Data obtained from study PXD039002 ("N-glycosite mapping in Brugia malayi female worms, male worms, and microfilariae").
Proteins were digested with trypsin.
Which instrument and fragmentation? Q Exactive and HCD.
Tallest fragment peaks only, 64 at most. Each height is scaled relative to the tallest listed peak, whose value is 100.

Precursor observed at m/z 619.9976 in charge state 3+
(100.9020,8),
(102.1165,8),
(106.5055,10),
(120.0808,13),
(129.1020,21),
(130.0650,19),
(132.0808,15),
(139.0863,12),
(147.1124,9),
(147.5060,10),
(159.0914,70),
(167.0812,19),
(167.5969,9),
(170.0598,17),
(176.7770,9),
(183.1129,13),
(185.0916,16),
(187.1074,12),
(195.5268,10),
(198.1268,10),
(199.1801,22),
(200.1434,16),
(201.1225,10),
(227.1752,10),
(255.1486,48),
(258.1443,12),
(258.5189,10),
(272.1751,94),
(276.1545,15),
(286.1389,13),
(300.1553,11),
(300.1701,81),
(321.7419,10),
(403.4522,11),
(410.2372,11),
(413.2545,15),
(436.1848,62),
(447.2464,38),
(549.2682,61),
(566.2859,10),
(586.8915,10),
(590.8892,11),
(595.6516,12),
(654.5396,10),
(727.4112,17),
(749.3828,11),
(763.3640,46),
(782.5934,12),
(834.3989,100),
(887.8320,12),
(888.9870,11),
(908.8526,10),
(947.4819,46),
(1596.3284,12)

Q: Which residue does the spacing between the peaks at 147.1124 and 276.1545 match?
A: Observed 129.0421, residue mass 129.0426, matched to glutamate (E).

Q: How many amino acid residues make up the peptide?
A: Number of residues: 16.

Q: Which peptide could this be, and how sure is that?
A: WLLLSNPSLADVIC[Carbamidomethyl]EK (very high)

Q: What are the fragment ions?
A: 147.1124 (y1), 276.1545 (y2), 436.1848 (y3), 549.2682 (y4), 763.3640 (y6), 834.3989 (y7), 947.4819 (y8), 566.2859 (y10²⁺), 300.1701 (b2), 413.2545 (b3), 727.4112 (b6), 129.1020 (y1-H2O), 258.1443 (y2-H2O), 272.1751 (a2), 167.0812 (int. PS-H2O), 183.1129 (int. LS-H2O), 185.0916 (int. PS), 199.1801 (int. LL-CO), 201.1225 (int. LS), 227.1752 (int. LL), 286.1389 (int. ADV), 300.1553 (int. LAD), 159.0914 (imm. W)

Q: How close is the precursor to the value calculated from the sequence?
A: Theory gives m/z 619.9975; the error is then +0.2 ppm.

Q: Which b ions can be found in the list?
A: b2, b3 and b6.